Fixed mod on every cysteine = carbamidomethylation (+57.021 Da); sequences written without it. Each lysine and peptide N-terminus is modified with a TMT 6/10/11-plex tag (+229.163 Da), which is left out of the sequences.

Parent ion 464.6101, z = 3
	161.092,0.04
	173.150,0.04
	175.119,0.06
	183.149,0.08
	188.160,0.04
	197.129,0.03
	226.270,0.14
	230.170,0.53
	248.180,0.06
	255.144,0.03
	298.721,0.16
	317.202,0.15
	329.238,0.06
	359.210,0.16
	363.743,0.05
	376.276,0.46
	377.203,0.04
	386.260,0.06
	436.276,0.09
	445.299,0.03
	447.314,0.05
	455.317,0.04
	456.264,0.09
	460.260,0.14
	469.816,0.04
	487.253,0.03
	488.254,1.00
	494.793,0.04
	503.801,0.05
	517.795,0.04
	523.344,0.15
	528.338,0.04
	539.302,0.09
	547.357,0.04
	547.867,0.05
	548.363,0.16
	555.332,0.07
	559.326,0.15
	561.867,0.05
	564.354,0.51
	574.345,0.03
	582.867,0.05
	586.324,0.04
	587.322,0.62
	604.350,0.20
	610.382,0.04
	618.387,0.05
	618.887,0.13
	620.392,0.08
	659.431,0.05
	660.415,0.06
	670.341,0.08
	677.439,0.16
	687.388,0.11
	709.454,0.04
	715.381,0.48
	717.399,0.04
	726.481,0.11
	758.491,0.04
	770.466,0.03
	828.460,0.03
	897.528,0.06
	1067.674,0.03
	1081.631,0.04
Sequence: EEVQLTSK
Conf.: 99%
Modified residues: only the fixed ones | Calculated mass: 1390.8073 Da | Precursor error: +0.8 ppm | Bond coverage: 6 of 7 | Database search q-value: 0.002 | Precursor neutral mass: 1390.808 Da
Marked peaks:
230.170 intact tag
359.210 b1
376.276 y1
445.299 y2-H2O
460.260 a2
488.254 b2
559.326 a3
564.354 y3
587.322 b3
659.431 y4-H2O
660.415 y4-NH3
677.439 y4
687.388 a4
715.381 b4
828.460 b5

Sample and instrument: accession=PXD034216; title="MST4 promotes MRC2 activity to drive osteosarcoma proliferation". Taxon: Homo sapiens. The sample: strain: SaOS-2; material: osteosarcoma cells; tmt mix: MST4 overexpression and empty vector control, three replicates each. Proteolysis was carried out with trypsin. Acquired on Orbitrap Fusion with HCD.